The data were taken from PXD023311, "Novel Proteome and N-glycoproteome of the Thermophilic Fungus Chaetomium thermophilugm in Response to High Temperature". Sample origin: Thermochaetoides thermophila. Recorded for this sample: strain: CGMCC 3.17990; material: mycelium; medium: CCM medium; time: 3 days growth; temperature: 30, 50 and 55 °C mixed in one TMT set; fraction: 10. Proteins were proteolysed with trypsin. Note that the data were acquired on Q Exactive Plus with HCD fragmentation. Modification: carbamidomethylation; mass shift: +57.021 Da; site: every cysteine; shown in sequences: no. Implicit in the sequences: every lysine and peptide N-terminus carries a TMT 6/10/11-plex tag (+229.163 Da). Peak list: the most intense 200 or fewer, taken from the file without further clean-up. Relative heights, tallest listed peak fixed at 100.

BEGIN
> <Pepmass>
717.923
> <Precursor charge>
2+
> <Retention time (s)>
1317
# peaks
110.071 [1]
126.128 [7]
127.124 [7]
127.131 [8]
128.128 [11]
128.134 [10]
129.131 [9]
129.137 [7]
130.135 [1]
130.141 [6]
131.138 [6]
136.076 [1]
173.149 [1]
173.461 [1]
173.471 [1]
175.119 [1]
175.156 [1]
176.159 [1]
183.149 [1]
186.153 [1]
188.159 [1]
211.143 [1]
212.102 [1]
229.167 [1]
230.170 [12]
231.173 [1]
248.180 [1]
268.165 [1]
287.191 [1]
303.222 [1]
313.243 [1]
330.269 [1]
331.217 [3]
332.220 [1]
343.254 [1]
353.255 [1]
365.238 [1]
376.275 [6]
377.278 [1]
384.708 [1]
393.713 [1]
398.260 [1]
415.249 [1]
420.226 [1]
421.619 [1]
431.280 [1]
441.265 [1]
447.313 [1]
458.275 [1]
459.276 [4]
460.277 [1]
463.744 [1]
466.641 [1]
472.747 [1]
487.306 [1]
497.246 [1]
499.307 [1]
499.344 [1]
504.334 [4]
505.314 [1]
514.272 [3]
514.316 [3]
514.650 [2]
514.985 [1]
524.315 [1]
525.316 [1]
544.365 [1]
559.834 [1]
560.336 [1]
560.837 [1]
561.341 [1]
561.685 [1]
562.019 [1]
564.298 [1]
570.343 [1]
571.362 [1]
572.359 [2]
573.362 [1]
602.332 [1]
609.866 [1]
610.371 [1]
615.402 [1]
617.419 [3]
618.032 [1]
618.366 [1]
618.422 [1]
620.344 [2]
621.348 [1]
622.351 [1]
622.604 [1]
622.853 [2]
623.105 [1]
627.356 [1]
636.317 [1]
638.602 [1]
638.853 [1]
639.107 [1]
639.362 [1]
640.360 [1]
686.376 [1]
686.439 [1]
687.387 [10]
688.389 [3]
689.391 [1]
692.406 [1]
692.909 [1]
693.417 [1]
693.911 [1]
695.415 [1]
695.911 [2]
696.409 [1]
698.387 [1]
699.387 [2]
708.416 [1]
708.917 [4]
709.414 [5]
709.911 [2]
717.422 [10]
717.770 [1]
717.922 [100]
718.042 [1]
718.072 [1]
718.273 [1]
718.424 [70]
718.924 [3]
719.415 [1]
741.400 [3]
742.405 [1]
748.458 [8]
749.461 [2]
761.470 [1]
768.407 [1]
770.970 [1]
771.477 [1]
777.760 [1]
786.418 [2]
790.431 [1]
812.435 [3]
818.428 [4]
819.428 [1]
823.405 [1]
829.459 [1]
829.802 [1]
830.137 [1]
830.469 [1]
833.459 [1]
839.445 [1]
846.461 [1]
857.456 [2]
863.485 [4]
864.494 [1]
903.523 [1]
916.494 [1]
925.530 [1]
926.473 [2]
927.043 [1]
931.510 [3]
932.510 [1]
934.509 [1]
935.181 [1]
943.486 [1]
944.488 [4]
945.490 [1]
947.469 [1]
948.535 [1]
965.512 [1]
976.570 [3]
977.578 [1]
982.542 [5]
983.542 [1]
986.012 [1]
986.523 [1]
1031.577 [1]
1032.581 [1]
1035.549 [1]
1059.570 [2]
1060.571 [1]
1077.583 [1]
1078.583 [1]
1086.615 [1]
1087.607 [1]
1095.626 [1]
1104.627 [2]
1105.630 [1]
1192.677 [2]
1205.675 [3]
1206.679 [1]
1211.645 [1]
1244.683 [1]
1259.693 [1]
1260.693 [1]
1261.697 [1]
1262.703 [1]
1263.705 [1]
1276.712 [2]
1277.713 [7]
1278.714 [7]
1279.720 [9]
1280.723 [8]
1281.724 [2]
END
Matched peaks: y(1) +K = 376.28, y(2) +Q = 504.33, y(3) +L = 617.42, y(4) +M = 748.46, y(5) +D = 863.49, y(6) +L = 976.57, y(7) +Q = 1104.63, b(1) +T = 331.22, b(2) +Q = 459.28, b(3) +L = 572.36, b(4) +D = 687.39, b(5) +M = 818.43, b(6) +L = 931.51, b(7) +Q = 1059.57, y(2)-NH3 = 487.31, y(5)-NH3 = 846.46, y(7)-H2O = 1086.62, y(7)-NH3 = 1087.61, b(2)-H2O = 441.27, a(1) = 303.22, a(2) = 431.28, a(3) = 544.37, a(5) = 790.43, a(7) = 1031.58, precursor-H2O(2+) = 708.92, precursor-NH3(2+) = 709.41, precursor(2+) = 717.92, tag ion = 230.17, tag reporter = 126.13, tag reporter = 127.12, tag reporter = 127.13, tag reporter = 128.13, tag reporter = 128.13, tag reporter = 129.13, tag reporter = 129.14, tag reporter = 130.14, tag reporter = 130.14, tag reporter = 131.14, tag ion 13C = 231.17, b(1) 13C = 332.22, y(1) 13C = 377.28, b(2) 13C = 460.28, b(3) 13C = 573.36, y(3) 13C = 618.42, b(4) 13C = 688.39, b(4) 13C2 = 689.39, precursor-NH3(2+) 13C = 709.91, y(4) 13C = 749.46, b(5) 13C = 819.43, y(5) 13C = 864.49, b(6) 13C = 932.51, y(6) 13C = 977.58, a(7) 13C = 1032.58, b(7) 13C = 1060.57, y(7) 13C = 1105.63
Candidate: TQLDMLQK 99%
Chemical formula: C57[13C]8H113N13[15N]2O18S
Calculated mass: 1433.8318 Da
Explained intensity: 55%
Cleavages seen: 7 of 7
Residues whose order the peaks leave open: none